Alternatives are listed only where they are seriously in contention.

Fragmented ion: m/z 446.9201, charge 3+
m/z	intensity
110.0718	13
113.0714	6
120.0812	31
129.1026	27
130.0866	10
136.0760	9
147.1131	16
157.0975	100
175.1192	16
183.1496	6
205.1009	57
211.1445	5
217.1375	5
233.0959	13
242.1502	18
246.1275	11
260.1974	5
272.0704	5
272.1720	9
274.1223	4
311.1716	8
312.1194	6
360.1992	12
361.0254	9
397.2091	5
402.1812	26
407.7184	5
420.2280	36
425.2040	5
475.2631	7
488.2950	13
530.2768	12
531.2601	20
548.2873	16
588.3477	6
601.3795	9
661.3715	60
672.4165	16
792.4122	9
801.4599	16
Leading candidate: unknown

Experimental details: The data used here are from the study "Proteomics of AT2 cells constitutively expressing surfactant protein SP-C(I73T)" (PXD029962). Sample: Mus musculus. Recorded for this sample: strain: C57BL/6J; material: isolated lung alveolar type 2 cells; genotype: wild type (WT/CreERT). The sample was digested using trypsin. Mass spectrometer: Q Exactive HF. Fragmentation method: HCD.